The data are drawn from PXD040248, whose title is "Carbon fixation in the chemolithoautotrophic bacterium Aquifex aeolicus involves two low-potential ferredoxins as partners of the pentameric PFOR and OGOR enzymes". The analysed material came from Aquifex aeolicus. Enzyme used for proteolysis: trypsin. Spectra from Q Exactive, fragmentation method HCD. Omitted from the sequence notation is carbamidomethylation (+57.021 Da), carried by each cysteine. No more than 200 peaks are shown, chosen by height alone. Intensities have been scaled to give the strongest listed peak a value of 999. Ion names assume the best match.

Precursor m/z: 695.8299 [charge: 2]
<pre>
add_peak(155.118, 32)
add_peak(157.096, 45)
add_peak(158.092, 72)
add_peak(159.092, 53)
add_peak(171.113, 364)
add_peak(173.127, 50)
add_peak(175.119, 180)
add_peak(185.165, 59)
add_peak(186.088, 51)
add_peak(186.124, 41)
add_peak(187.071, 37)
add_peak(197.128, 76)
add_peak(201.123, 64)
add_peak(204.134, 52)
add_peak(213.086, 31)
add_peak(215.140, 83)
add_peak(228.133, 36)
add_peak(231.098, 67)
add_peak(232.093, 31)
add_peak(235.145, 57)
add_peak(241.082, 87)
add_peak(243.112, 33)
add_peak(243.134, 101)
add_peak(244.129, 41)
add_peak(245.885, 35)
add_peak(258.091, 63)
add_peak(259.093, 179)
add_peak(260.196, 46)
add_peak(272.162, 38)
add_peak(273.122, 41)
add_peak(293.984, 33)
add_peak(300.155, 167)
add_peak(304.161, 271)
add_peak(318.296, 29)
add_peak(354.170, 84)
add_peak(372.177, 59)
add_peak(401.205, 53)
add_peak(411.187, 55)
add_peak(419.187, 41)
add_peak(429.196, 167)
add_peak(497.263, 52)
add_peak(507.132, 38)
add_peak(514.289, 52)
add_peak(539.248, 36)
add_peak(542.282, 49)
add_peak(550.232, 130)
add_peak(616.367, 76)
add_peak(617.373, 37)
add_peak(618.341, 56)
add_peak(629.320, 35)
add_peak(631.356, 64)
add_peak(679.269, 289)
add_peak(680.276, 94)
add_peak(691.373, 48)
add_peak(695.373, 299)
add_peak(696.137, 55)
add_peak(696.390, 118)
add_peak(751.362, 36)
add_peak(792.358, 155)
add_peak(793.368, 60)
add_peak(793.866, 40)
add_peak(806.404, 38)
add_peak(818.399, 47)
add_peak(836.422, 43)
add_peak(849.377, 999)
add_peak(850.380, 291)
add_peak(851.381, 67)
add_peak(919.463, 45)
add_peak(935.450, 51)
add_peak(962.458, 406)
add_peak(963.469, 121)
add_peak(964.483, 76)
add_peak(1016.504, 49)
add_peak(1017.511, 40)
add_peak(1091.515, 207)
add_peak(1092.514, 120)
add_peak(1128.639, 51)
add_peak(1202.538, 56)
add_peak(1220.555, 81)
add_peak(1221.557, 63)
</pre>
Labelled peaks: 175.12 y1 +R, 304.16 y2 +E, 419.19 y3 +D, 550.23 y4 +M, 679.27 y5 +E, 792.36 y6 +I, 849.38 y7 +G, 962.46 y8 +L, 1091.52 y9 +E, 1220.56 y10 +E, 171.11 b2 +GL, 300.16 b3 +E, 429.20 b4 +E, 542.28 b5 +L, 158.09 y1-NH3, 1202.54 y10-H2O, 411.19 b4-H2O, 272.16 a3, 401.21 a4, 514.29 a5, 215.14 int. LE-CO, 231.10 int. EE-CO, 241.08 int. EE-H2O, 243.13 int. LE, 259.09 int. EE, 372.18 int. LEE, 680.28 y5 isotope, 793.37 y6 isotope, 850.38 y7 isotope, 851.38 y7 2nd isotope, 963.47 y8 isotope, 1092.51 y9 isotope, 1221.56 y10 isotope
Match: GLEELGIEMDER
ID confidence: 99%
Monoisotopic mass: 1389.6446 Da
Precursor error: +0.5 ppm
Explained intensity: 67%
Protein match: Dihydrolipoyl dehydrogenase (lpdA, O66945)
Residues: 275-286
Measured neutral mass: 1389.645 Da
Peptide ends: one end was not made by the enzyme
Residues whose order the peaks leave open: G1-L2